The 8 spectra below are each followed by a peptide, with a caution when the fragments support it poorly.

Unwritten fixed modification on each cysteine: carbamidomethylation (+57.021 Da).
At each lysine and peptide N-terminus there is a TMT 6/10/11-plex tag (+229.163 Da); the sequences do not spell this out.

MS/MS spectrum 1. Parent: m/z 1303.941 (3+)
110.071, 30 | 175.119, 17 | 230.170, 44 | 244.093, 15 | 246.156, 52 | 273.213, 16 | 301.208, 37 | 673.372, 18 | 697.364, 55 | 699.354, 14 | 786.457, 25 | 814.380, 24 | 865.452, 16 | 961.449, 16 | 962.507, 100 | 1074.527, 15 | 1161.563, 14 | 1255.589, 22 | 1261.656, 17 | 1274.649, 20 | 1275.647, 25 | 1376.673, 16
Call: APEGDDFLSLHADS(ph)DGEGALQVDLGEPPAPPAADAR
Assignment confidence: probable
Also possible: none
Monoisotopic mass: 3908.7945 Da
Fragment ions:
* 110.071 = imm(H)
* 175.119 = y1
* 230.170 = intact tag
* 244.093 = internal-GEG
* 246.156 = y2
* 273.213 = a1
* 301.208 = b1
* 697.364 = y7
* 699.354 = b5
* 814.380 = b6
* 865.452 = y9
* 961.449 = b7
* 962.507 = y10
* 1074.527 = b8
* 1161.563 = b9
* 1261.656 = y13
* 1274.649 = b10
* 1275.647 = b10 iso1
* 1376.673 = y14

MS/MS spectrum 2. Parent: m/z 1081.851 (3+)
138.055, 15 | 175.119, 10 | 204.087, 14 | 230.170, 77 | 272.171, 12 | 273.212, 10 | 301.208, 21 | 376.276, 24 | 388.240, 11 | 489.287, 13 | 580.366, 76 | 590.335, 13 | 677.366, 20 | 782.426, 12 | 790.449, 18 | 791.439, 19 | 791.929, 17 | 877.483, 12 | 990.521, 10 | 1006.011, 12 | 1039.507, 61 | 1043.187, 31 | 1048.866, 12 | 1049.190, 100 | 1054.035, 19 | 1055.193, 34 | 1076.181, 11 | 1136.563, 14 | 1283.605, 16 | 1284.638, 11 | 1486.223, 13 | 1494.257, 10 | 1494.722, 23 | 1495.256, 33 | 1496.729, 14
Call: ASTTSLSGSDS(ph)ETEGKQPCSDGFK
Assignment confidence: uncertain
Also possible: ASTTSLSGSDSET(ph)EGKQPCSDGFK (outside chance); ASTTSLSGS(ph)DSETEGKQPCSDGFK (outside chance)
Localization is not certain.
Fragment ions for the first candidate:
* 230.170 = intact tag
* 273.212 = a1
* 301.208 = b1
* 376.276 = y1
* 388.240 = b2
* 489.287 = b3
* 580.366 = y3
* 590.335 = b4
* 677.366 = b5
* 782.426 = y5
* 790.449 = b6
* 877.483 = b7
* 1039.507 = y7
* 1049.190 = prec-98^3
* 1054.035 = b17-98^2
* 1076.181 = prec-17^3
* 1136.563 = b10
* 1283.605 = b21-98^2

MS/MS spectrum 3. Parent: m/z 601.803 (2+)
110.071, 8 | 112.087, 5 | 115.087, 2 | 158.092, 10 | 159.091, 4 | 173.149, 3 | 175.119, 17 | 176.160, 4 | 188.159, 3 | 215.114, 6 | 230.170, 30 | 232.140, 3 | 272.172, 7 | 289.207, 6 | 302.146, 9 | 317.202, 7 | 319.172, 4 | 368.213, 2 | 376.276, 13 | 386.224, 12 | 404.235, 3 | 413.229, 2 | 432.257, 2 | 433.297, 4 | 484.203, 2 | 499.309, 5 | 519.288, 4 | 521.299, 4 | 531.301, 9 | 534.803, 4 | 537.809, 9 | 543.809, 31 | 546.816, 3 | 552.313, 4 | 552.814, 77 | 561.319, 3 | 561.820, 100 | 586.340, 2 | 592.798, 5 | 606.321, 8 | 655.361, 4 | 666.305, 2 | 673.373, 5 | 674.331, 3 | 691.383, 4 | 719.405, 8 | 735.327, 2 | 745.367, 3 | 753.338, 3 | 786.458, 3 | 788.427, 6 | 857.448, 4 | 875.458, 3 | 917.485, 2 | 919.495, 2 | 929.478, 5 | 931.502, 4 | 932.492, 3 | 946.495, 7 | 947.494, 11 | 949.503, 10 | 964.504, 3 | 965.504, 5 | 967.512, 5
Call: SS(ph)ISSISGR
Assignment confidence: secure
Also possible: none
Monoisotopic mass: 1201.5907 Da
Fragment ions:
* 112.087 = imm(R-17)
* 158.092 = y1-17
* 175.119 = y1
* 215.114 = y2-17
* 230.170 = intact tag
* 232.140 = y2
* 289.207 = a1
* 302.146 = y3-17
* 317.202 = b1
* 319.172 = y3
* 386.224 = b2-98
* 432.257 = y4
* 484.203 = b2
* 499.309 = b3-98
* 519.288 = y5
* 552.814 = prec-98^2
* 586.340 = b4-98
* 592.798 = prec-18^2
* 606.321 = y6
* 666.305 = b4-18
* 673.373 = b5-98
* 719.405 = y7
* 753.338 = b5-18
* 786.458 = b6-98
* 788.427 = y8-98

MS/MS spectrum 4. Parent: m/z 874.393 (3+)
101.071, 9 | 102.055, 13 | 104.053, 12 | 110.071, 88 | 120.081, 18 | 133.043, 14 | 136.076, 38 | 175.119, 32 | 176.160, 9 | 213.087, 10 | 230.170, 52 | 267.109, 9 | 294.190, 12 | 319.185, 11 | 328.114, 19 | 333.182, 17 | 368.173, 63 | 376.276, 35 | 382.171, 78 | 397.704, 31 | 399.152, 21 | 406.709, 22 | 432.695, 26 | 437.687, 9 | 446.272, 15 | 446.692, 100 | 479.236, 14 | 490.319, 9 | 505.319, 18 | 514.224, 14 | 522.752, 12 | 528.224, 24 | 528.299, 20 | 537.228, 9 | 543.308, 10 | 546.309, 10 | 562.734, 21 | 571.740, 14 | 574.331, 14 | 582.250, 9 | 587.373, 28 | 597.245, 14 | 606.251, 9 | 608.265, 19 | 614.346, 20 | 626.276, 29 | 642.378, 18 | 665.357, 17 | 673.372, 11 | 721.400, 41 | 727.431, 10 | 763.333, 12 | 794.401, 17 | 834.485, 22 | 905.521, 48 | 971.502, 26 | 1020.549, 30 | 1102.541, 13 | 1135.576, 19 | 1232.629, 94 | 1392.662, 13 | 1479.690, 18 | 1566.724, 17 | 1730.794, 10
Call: S(ph)GTAHEYSSCPDDAIFQSLAR
Assignment confidence: secure
Also possible: none
Monoisotopic mass: 2620.1468 Da
Fragment ions:
* 101.071 = imm(Q)
* 102.055 = imm(E)
* 110.071 = imm(H)
* 120.081 = imm(F)
* 133.043 = imm(C(cam))
* 136.076 = imm(Y)
* 175.119 = y1
* 213.087 = internal-PD
* 230.170 = intact tag
* 267.109 = internal-HE
* 328.114 = internal-PDD
* 333.182 = b5-98^2
* 382.171 = b5^2
* 397.704 = b6-98^2
* 399.152 = internal-PDDA
* 437.687 = b6-18^2
* 446.272 = y4
* 446.692 = b6^2
* 479.236 = b7-98^2
* 522.752 = b8-98^2
* 528.224 = b7^2
* 528.299 = b4-98
* 537.228 = b3-18
* 562.734 = b8-18^2
* 571.740 = b8^2
* 574.331 = y5
* 606.251 = b9-18^2
* 608.265 = b4-18
* 626.276 = b4
* 665.357 = b5-98
* 721.400 = y6
* 763.333 = b5
* 794.401 = b6-98
* 834.485 = y7
* 905.521 = y8
* 1020.549 = y9
* 1135.576 = y10
* 1232.629 = y11
* 1392.662 = y12
* 1479.690 = y13
* 1566.724 = y14

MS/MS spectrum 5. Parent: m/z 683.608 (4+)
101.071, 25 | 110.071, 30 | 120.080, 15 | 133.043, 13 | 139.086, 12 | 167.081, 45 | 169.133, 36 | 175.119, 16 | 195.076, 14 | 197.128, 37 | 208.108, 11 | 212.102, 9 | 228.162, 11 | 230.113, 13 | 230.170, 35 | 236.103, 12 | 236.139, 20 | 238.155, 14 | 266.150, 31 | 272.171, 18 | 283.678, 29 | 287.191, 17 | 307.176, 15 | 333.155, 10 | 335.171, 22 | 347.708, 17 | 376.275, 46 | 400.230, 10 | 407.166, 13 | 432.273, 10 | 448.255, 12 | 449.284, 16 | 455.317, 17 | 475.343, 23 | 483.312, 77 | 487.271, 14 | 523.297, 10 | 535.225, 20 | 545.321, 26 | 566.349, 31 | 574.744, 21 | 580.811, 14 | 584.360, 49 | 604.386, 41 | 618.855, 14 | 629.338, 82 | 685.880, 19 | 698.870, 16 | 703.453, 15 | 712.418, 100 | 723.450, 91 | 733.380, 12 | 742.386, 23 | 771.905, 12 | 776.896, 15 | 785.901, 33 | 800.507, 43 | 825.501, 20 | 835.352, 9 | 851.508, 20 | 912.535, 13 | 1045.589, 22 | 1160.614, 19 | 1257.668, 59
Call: EKFPEFCSS(ph)PSPPVEVK
Assignment confidence: uncertain
Also possible: EKFPEFCSSPS(ph)PPVEVK (uncertain); EKFPEFCS(ph)SPSPPVEVK (outside chance)
Localization is not certain.
Fragment ions for the first candidate:
* 120.080 = imm(F)
* 133.043 = imm(C(cam))
* 230.170 = intact tag
* 376.275 = y1
* 432.273 = b3^2
* 449.284 = y6^2
* 475.343 = y2
* 545.321 = b5^2
* 604.386 = y3
* 618.855 = b6^2
* 698.870 = b7^2
* 703.453 = y4
* 733.380 = b8-18^2
* 742.386 = b8^2
* 776.896 = b9-98^2
* 800.507 = y5

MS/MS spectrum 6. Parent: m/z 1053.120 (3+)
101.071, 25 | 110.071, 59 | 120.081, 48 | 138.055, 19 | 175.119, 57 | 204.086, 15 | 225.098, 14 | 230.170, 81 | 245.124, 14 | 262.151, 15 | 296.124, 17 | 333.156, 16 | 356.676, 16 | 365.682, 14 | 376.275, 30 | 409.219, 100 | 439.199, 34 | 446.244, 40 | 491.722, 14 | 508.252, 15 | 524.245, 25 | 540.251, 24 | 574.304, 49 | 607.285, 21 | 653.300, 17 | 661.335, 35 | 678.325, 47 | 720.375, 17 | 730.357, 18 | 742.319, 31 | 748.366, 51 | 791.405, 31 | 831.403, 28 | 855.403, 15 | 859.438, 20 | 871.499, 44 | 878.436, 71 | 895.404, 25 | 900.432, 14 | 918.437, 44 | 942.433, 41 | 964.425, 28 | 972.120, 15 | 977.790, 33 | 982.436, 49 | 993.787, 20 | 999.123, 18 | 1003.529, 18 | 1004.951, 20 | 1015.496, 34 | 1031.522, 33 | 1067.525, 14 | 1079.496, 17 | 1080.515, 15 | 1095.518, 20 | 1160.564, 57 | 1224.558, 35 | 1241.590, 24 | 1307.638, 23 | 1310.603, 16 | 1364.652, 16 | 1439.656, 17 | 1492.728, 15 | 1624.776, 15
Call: SEQSSM(ox)SIEFGQES(ph)PEHSLAM(ox)DFSR
Assignment confidence: secure
Also possible: none
Monoisotopic mass: 3156.3256 Da
Fragment ions:
* 101.071 = imm(Q)
* 110.071 = imm(H)
* 120.081 = imm(F)
* 175.119 = y1
* 225.098 = internal-HS
* 230.170 = intact tag
* 245.124 = y2-17
* 262.151 = y2
* 333.156 = internal-FGQ
* 409.219 = y3
* 446.244 = b2
* 508.252 = y9-64^2
* 524.245 = y4
* 540.251 = y9^2
* 574.304 = b3
* 607.285 = y5-64
* 653.300 = y11^2
* 661.335 = b4
* 678.325 = y6-64
* 720.375 = a5
* 730.357 = b5-18
* 742.319 = y6
* 748.366 = b5
* 791.405 = y7-64
* 831.403 = b6-64
* 855.403 = y7
* 878.436 = y8-64
* 895.404 = b6
* 918.437 = b7-64
* 942.433 = y8
* 964.425 = b7-18
* 982.436 = b7
* 1015.496 = y9-64
* 1031.522 = b8-64
* 1067.525 = a8
* 1079.496 = y9
* 1095.518 = b8
* 1160.564 = b9-64
* 1224.558 = b9
* 1241.590 = y11-64
* 1307.638 = b10-64
* 1364.652 = b11-64

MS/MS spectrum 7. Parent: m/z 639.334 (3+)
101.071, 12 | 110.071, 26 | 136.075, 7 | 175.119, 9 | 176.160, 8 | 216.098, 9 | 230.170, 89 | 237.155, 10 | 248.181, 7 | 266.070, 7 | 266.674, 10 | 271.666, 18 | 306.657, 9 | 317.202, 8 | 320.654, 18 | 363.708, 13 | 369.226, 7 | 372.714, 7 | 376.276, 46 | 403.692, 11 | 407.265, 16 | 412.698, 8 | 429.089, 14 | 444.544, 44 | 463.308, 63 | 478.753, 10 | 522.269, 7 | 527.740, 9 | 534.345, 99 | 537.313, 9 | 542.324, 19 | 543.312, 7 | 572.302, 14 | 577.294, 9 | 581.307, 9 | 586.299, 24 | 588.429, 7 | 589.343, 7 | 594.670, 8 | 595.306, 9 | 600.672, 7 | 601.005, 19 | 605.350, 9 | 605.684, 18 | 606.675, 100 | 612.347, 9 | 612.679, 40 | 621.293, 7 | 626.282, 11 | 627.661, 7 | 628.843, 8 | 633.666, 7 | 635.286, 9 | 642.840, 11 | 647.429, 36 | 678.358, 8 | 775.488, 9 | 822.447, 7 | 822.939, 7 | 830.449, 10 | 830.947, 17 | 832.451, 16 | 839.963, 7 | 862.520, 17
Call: SRS(ph)PSTESQLASK
Assignment confidence: secure
Also possible: none
Monoisotopic mass: 1914.9818 Da
Fragment ions:
* 101.071 = imm(Q)
* 216.098 = internal-SQ
* 230.170 = intact tag
* 237.155 = b2^2
* 271.666 = b3-98^2
* 317.202 = b1
* 320.654 = b3^2
* 363.708 = b5-98^2
* 376.276 = y1
* 403.692 = b5-18^2
* 412.698 = b5^2
* 463.308 = y2
* 478.753 = b7-98^2
* 522.269 = b8-98^2
* 527.740 = b7^2
* 534.345 = y3
* 542.324 = b3-98
* 586.299 = b9-98^2
* 606.675 = prec-98^3
* 626.282 = b9-18^2
* 635.286 = b9^2
* 642.840 = b10-98^2
* 647.429 = y4
* 678.358 = b11-98^2
* 775.488 = y5
* 862.520 = y6

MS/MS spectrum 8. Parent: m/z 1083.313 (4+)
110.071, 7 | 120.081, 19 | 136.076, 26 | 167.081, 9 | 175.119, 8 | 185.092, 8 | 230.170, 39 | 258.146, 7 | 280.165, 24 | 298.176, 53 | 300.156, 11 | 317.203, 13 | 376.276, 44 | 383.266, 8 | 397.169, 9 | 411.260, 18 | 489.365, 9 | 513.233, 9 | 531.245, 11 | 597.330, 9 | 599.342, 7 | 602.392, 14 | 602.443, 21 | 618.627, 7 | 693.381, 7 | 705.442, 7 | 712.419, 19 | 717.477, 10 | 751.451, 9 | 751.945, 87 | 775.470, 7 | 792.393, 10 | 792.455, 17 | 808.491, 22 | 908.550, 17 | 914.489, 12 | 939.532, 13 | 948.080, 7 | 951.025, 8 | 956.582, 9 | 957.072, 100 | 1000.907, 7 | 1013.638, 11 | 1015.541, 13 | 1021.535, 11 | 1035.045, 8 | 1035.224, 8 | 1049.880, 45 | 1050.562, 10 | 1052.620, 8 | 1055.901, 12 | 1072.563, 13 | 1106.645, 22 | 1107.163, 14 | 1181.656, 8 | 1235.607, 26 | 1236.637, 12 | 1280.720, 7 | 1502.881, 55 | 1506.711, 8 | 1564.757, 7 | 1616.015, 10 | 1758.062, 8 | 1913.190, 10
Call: SPQGLSDTGYSS(ph)DGISGSLGEIPSLIPSDEKDLLK
Assignment confidence: outside chance
Also possible: SPQGLSDTGYSSDGIS(ph)GSLGEIPSLIPSDEKDLLK (outside chance); SPQGLSDTGYSSDGISGS(ph)LGEIPSLIPSDEKDLLK (outside chance); SPQGLSDTGYS(ph)SDGISGSLGEIPSLIPSDEKDLLK (outside chance)
Localization is not certain.
Fragment ions for the first candidate:
* 136.076 = imm(Y)
* 167.081 = internal-PS-18
* 185.092 = internal-PS
* 230.170 = intact tag
* 258.146 = internal-GLS
* 280.165 = internal-IPS-18
* 298.176 = internal-IPS
* 300.156 = internal-LGE
* 317.203 = b1
* 376.276 = y1
* 411.260 = internal-IPSL
* 489.365 = y2
* 599.342 = b4
* 602.392 = y6^2
* 602.443 = y3
* 712.419 = b5
* 717.477 = y4
* 751.945 = y9^2
* 808.491 = y10^2
* 908.550 = y12^2
* 914.489 = b7
* 948.080 = y13-18^2
* 957.072 = y13^2
* 1015.541 = b8
* 1072.563 = b9
* 1106.645 = y16^2
* 1235.607 = b10
* 1502.881 = y9
* 1506.711 = b13-98

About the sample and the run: The specimen is from Rattus norvegicus. The digesting enzyme was trypsin. The instrument used was LTQ Orbitrap Elite.